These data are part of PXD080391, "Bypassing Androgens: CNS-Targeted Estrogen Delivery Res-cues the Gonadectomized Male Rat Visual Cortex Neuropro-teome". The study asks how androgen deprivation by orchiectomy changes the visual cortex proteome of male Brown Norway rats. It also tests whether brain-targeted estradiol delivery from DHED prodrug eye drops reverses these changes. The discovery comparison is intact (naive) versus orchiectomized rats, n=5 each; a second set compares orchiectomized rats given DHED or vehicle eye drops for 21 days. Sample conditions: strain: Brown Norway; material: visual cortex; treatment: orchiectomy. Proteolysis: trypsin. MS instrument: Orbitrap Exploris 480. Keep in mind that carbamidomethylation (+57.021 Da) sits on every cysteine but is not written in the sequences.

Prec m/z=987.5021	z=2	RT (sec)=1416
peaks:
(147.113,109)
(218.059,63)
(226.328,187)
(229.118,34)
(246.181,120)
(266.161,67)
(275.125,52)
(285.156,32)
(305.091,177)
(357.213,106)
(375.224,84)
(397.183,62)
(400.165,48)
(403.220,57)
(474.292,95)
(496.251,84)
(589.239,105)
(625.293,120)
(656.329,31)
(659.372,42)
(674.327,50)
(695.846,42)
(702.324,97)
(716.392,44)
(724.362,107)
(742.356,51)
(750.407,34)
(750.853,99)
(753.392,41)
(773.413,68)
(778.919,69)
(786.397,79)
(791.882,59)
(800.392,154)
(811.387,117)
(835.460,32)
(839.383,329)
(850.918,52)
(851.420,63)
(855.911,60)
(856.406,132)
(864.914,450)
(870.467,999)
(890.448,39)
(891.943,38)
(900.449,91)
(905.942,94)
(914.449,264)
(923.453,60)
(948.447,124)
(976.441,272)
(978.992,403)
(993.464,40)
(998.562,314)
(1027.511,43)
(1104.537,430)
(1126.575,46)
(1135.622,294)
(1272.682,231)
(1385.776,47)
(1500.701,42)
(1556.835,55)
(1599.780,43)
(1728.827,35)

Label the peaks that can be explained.
- 147.113: y1 +K
- 246.181: y2 +V
- 375.224: y3 +E
- 474.292: y4 +V
- 659.372: y6 +GQ
- 716.392: y7 +G
- 773.413: y8 +G
- 870.467: y9 +P
- 998.562: y10 +K
- 1135.622: y11 +H
- 1272.682: y12 +H
- 1385.776: y13 +I
- 750.407: y14(2+) +N
- 1556.835: y15 +G
- 778.919: y15(2+)
- 835.460: y16(2+) +L
- 218.059: b2 +CG
- 305.091: b3 +S
- 589.239: b6 +LGN
- 702.324: b7 +I
- 839.383: b8 +H
- 976.441: b9 +H
- 1104.537: b10 +K
- 1500.701: b15
- 750.853: b15(2+)
- 1599.780: b16 +V
- 800.392: b16(2+)
- 1728.827: b17 +E
- 864.914: b17(2+)
- 914.449: b18(2+) +V
- 357.213: y3-18
- 400.165: b4-18
- 791.882: b16-17(2+)
- 855.911: b17-18(2+)
- 856.406: b17-17(2+)
- 905.942: b18-17(2+)
- 674.327: a7
- 811.387: a8
- 948.447: a9
- 978.992: precursor-17(2+)
- 229.118: internal VE
- 266.161: internal HK
- 275.125: internal HH
- 285.156: internal LGN
- 397.183: internal PGGGQ
- 403.220: internal HHK
- 496.251: internal PGGGQV

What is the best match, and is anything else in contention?
CGSLGNIHHKPGGGQVEVK
Conf.: almost certain
Other possibilities: -

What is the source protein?
Microtubule-associated protein tau (Mapt, P19332), residues 633 to 651; number of other genes with the same peptide: 1.

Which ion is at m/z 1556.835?
m/z 1556.835, ion y15, the last 15 residues (GNIHHKPGGGQVEVK), charge 1+.

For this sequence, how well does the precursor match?
A theoretical m/z of 987.5023 puts the error at -0.2 ppm.